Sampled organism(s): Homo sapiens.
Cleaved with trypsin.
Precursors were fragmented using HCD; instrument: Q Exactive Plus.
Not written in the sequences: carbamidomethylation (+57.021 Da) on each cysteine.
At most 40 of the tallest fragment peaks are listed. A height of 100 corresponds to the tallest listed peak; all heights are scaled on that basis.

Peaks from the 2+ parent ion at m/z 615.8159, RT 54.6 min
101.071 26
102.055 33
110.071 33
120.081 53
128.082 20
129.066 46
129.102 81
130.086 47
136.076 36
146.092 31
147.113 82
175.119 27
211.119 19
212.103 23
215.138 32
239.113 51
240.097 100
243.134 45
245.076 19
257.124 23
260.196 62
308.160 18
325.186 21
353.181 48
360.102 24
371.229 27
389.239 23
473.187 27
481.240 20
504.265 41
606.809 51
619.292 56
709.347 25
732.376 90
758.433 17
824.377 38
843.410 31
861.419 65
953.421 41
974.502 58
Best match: QQLELDDELK - confident
Molecular formula: C52H87N13O21 | Calculated monoisotopic mass: 1229.6139 Da | Precursor mass error: +2.7 ppm | Backbone bonds with an ion: 8 of 9 | Precursor neutral mass: 1229.617 Da
Fragment annotation:
101.071 26 a1
102.055 33 imm. E
110.071 33 ?
120.081 53 ?
128.082 20 ?
129.066 46 ?
129.102 81 y1-H2O
130.086 47 y1-NH3
136.076 36 ?
146.092 31 ?
147.113 82 y1
175.119 27 ?
211.119 19 ?
212.103 23 ?
215.138 32 int LE-CO
239.113 51 b2-H2O
240.097 100 b2-NH3
243.134 45 int LE
245.076 19 int DE
257.124 23 b2
260.196 62 y2
308.160 18 ?
325.186 21 ?
353.181 48 b3-NH3
360.102 24 int DDE
371.229 27 y3-H2O
389.239 23 y3
473.187 27 int ELDD
481.240 20 b4-H2O
504.265 41 y4
606.809 51 prec-H2O 2+
619.292 56 y5
709.347 25 b6-H2O
732.376 90 y6
758.433 17 ?
824.377 38 b7-H2O
843.410 31 y7-H2O
861.419 65 y7
953.421 41 b8-H2O
974.502 58 y8